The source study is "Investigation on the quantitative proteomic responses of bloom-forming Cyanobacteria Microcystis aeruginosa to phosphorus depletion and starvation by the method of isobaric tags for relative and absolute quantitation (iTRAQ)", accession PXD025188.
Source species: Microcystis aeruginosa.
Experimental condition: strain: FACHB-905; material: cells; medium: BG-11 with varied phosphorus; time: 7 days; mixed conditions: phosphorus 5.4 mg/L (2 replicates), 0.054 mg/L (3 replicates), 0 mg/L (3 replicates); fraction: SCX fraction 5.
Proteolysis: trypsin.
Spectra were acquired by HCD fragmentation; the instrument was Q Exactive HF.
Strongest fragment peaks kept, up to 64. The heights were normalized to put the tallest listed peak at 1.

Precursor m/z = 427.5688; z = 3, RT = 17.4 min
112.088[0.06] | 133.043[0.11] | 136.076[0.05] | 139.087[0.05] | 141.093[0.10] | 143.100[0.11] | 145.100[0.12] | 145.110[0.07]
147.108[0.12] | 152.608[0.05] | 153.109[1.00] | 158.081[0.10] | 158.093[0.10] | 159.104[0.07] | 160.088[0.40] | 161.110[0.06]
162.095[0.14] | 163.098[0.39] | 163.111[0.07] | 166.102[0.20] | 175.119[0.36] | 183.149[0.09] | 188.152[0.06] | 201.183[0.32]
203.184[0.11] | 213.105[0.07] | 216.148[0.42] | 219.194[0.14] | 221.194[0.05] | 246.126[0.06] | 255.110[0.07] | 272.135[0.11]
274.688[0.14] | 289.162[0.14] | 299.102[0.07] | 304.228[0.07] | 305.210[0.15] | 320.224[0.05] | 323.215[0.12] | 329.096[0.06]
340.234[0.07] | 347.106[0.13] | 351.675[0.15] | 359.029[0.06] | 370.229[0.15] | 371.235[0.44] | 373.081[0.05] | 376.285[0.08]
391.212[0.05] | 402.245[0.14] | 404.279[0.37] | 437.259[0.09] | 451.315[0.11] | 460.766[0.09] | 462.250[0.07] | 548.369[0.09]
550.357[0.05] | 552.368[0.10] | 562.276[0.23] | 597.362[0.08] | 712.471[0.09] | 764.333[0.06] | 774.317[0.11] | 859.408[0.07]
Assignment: (+304.21)-VLSDC(+57.02)LNR
Confidence in the match: confident
Not ruled out: none in contention
PTMs: an iTRAQ 8-plex tag on the N-terminus and carbamidomethylation on C5 | Molecular formula: C46[13C]7H93N16[15N]O17S | Mass error: -1.2 ppm | Bonds covered: 6 of 7 | Observed mass: 1279.685 Da
Fragment matches:
  175.119 y1
  289.162 y2
  402.245 y3
  562.276 y4
  764.333 y6
  404.279 b1
  158.093 y1-NH3
  272.135 y2-NH3
  859.408 y7-H2O
  376.285 a1
  112.088 immonium R-NH3
  133.043 immonium C(cam)
  305.210 whole tag